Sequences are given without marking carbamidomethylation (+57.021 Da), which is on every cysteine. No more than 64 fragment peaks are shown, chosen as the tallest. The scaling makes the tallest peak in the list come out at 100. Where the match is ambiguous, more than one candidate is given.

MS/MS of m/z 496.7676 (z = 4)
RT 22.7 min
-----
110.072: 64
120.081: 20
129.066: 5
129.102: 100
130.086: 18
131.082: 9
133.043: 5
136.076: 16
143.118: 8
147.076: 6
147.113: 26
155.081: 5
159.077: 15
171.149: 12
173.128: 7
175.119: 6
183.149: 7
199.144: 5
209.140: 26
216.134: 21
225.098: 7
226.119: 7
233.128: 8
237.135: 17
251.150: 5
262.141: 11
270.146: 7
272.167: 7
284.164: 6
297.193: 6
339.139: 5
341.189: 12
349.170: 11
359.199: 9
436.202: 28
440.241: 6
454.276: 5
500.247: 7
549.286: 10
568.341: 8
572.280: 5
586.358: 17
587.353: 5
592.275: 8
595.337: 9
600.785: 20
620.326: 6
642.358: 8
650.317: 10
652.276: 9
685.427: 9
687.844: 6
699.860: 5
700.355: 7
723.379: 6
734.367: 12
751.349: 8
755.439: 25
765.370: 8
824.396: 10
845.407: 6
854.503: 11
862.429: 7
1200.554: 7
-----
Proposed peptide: TGLSKVVVGGSHQNAISSDK (confidence 0.99)
Molecular formula: C83H142N26O30 | Monoisotopic mass: 1983.0385 Da | Precursor mass error: +1.4 ppm | Bond coverage: 15 of 19 | Residues the ladder does not order: T1-G2, L3-S4, K5-V6, G10-S11
Matched peaks:
ion	m/z
imm(H)	110.072
y1-H2O	129.102
y1-NH3	130.086
a2	131.082
y1	147.113
b2	159.077
internal VV-CO	171.149
internal VV	199.144
internal SK	216.134
internal SH	225.098
y2	262.141
internal GGSH	339.139
y3	349.170
b4	359.199
y4	436.202
y9++	500.247
y5	549.286
b6-H2O	568.341
y11++	572.280
b6	586.358
y12-NH3++	592.275
y12++	600.785
y6	620.326
y13++	650.317
b7	685.427
y14++	699.860
y7	734.367
y8-NH3	845.407
y8	862.429
y12	1200.554

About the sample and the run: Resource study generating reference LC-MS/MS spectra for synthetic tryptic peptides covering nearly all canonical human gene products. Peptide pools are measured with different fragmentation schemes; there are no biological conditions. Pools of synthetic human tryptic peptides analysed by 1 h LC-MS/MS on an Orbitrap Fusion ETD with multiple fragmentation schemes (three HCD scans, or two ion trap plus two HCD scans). Sample details: run type: standard. Fragmented using HCD. The sample consists of synthetic peptides.